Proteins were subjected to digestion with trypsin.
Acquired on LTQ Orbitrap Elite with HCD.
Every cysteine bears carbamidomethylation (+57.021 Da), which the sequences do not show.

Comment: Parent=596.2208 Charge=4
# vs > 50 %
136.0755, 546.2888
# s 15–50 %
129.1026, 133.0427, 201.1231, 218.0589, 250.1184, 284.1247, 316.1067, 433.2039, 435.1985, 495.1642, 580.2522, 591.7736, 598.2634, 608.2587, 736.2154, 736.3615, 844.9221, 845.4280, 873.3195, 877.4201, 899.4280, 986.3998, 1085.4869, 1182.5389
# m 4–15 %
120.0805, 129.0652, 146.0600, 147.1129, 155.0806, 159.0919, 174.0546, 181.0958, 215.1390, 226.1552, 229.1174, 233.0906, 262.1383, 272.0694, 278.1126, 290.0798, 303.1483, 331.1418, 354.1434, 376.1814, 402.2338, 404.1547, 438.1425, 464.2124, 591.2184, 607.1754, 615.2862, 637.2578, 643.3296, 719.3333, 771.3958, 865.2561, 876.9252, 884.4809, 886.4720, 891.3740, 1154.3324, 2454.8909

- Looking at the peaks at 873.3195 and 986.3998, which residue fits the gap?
  The interval measures 113.0803 and matches leucine or isoleucine (L/I), residue mass 113.0841.

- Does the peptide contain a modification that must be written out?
  No.

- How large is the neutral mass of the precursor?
  2380.854 Da, where the mass equals 4 times (m/z − 1.00728).

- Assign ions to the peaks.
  [(316.1067, "y2 +HC"), (607.1754, "y4 +CM"), (736.2154, "y5 +E"), (865.2561, "y6 +E"), (1154.3324, "y8 +CE"), (435.1985, "b3 +RYD"), (598.2634, "b4 +Y"), (873.3195, "b6 +CD"), (986.3998, "b7 +I"), (303.1483, "b2-NH3"), (580.2522, "b4-H2O"), (133.0427, "imm C(cam)"), (136.0755, "imm Y")]

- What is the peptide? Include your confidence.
  RYDYCDILECEEECMHC
How sure: 99%

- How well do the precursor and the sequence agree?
  Theory gives m/z 596.2205; the error is then +0.6 ppm.